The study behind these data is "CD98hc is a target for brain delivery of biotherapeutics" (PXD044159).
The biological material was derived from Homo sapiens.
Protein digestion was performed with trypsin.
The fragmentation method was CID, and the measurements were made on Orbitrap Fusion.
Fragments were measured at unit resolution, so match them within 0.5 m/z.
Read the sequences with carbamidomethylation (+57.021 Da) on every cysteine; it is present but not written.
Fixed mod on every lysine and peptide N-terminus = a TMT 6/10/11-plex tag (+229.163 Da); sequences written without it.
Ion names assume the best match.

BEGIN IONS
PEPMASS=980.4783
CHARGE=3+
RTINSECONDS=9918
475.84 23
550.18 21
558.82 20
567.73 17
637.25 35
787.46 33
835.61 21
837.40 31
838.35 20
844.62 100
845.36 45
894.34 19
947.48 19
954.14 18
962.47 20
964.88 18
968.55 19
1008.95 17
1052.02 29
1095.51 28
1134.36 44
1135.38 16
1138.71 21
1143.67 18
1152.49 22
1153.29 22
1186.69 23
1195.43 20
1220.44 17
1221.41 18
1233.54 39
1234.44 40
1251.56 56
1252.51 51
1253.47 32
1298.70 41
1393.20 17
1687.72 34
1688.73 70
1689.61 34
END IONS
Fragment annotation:
ion	m/z
y4	550.18
y5 +S	637.25
y7 +SI	837.40
y10 +MDH	1220.44
y14	1688.73
y14^2	844.62
y15^2 +V	894.34
y19^2	1134.36
y22^2 +PMT	1298.70
b6^2	475.84
b8 +TT	1152.49
b9 +V	1251.56
b16^2	1052.02
b17^2 +S	1095.51
b19^2 +IS	1195.43
b9-H2O	1233.54
b19-H2O^2	1186.69
b5 or y13-H2O^2	787.46
y7 isotope	838.35
b9 isotope	1252.51
y14 isotope	1689.61
Call: NPMTNYTTVPQ(+0.98)ELMDHSISPFMR [45%]; or NPMTNYTTVPQELMDHSISPFMR at M+1 [35%]
Neutral mass: 2938.413 Da